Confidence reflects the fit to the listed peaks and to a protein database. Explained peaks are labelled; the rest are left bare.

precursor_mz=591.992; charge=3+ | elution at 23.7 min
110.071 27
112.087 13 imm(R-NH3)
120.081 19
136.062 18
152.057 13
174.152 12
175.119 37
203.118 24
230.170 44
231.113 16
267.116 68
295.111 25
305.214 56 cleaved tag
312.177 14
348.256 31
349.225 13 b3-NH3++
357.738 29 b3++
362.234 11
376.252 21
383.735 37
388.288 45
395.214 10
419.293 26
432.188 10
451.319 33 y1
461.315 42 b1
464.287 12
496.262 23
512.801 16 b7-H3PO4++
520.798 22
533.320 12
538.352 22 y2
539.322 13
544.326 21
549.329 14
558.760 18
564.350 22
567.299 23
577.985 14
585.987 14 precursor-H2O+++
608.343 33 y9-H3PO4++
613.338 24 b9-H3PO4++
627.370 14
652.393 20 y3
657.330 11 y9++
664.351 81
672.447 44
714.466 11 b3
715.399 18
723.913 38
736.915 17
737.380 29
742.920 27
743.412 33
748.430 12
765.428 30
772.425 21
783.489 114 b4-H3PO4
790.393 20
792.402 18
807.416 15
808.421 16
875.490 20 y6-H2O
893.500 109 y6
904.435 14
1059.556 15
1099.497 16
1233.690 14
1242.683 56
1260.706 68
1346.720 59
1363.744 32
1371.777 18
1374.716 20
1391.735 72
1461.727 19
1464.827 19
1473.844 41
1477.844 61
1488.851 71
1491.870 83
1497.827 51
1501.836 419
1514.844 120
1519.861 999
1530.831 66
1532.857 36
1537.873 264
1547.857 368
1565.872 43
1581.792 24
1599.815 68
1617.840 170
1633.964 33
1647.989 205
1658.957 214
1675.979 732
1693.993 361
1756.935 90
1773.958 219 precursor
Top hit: (+304.21)-RPRS(+79.97)PGSNSK(+304.21)
Confidence in the match: strong
Calculated mass: 1772.9544 Da
Matched intensity: 12%

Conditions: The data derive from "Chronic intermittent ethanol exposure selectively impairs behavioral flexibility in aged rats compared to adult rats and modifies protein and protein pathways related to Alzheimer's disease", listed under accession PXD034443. Sample: Rattus norvegicus. Proteins were proteolysed with trypsin. The peptides were measured on Q Exactive HF.